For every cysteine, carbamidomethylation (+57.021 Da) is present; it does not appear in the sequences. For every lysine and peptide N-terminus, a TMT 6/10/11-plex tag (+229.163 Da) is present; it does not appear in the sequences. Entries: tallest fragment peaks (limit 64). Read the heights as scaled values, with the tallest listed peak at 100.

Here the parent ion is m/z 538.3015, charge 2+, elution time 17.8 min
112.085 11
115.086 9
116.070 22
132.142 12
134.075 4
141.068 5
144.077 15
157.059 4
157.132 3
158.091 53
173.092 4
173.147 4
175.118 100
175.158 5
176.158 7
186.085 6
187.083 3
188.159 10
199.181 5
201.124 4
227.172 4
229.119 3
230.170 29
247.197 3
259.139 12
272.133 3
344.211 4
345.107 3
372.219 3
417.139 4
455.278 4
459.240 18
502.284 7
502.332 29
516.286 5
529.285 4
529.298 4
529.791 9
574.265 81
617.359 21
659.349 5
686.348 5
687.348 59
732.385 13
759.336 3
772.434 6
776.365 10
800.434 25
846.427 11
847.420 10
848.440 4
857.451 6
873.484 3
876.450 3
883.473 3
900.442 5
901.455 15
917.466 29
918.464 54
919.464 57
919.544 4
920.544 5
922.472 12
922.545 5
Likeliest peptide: NDDLLTR
Confidence in the match: 80%
Runners-up: NDDIITR (15%)
Neutral mass: 1074.588 Da
Peak identities (best match):
immonium R-NH3 112.09
y1-NH3+ 158.09
y1+ 175.12
internal-DL-CO 201.12
internal-DL 229.12
tag ion 230.17
y2-NH3+ 259.14
b1+ 344.21
y3-NH3+ 372.22
b2+ 459.24
y4+ 502.33
precursor-H2O++ 529.30
precursor-NH3++ 529.79
b3+ 574.27
y5+ 617.36
a4+ 659.35
b4+ 687.35
y6+ 732.39
a5+ 772.43
b5+ 800.43
b6-H2O+ 883.47

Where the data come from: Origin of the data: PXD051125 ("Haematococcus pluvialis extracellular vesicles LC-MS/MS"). Conditions of this sample: organism: Haematococcus pluvialis; material: extracellular vesicles from culture medium; treatment: high light (350 µmol/m2/s) and sodium acetate (45 mM) stress; extract: exosome protein extraction kit, tryptic peptides; method: TMT labelling, HPLC fractionation, LC-MS/MS. Enzyme used for proteolysis: trypsin.